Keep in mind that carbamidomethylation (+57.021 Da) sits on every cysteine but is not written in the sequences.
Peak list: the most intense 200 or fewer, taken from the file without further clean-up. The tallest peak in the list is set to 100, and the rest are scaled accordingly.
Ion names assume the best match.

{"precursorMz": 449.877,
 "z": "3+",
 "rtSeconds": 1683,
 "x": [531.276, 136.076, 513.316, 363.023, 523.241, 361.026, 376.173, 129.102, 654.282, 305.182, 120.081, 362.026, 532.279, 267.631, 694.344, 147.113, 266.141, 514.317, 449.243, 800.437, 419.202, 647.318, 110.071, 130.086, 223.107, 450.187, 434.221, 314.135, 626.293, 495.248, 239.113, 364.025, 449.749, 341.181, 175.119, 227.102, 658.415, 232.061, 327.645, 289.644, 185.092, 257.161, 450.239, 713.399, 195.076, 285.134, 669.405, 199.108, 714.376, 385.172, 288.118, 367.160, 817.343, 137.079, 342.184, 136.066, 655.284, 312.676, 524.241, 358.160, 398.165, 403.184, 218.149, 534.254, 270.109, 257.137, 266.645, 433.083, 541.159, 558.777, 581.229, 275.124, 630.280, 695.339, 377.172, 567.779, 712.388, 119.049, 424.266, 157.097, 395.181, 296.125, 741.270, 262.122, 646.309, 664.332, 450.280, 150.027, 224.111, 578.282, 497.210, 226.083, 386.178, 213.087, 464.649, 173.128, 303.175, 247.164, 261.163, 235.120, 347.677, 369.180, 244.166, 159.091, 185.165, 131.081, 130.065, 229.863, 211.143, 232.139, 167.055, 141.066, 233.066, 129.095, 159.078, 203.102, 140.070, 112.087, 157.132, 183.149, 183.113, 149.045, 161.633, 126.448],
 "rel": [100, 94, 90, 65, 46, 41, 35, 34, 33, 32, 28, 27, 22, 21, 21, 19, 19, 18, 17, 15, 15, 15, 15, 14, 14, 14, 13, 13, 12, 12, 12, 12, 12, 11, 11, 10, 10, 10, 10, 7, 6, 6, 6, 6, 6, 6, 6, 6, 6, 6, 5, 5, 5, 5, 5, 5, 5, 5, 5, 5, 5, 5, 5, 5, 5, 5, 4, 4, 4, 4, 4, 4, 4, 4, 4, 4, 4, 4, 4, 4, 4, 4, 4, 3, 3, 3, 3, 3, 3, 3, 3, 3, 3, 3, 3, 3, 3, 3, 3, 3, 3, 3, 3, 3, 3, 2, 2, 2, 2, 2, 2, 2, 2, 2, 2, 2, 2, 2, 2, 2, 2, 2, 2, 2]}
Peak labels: 147.113 -> y1+, 218.149 -> y2+, 305.182 -> y3+, 434.221 -> y4+, 531.276 -> y5+, 266.141 -> y5++, 694.344 -> y6+, 347.677 -> y6++, 239.113 -> b2+, 376.173 -> b3+, 523.241 -> b4+, 262.122 -> b4++, 654.282 -> b5+, 327.645 -> b5++, 817.343 -> b6+, 129.102 -> y1-H2O+, 130.086 -> y1-NH3+, 257.137 -> y5-H2O++, 358.160 -> b3-H2O+, 495.248 -> a4+, 131.081 -> int. SA-CO, 141.066 -> int. SA-H2O, 159.078 -> int. SA, 199.108 -> int. PE-CO, 227.102 -> int. PE, 270.109 -> int. ESA-H2O, 275.124 -> int. HH, 285.134 -> int. HF, 288.118 -> int. ESA, 296.125 -> int. PES-H2O, 314.135 -> int. PES, 385.172 -> int. PESA, 110.071 -> imm. H, 120.081 -> imm. F, 136.076 -> imm. Y, 137.079 -> imm. Y 13C, 266.645 -> y5++ 13C, 386.178 -> int. PESA 13C, 524.241 -> b4+ 13C, 532.279 -> y5+ 13C, 655.284 -> b5+ 13C
Leading candidate: THHFMYPESAK (prob. 99%)
Modified residues: none | Elemental formula: C61H86N16O17S | Protein match: CMP-N-acetylneuraminate-beta-galactosamide-alpha-2,3-sialyltransferase 2 (ST3GAL2, Q16842) | Location: 196-206 | Protein's organism: Homo sapiens

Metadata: The biological material was derived from Homo sapiens. Fragmentation: HCD.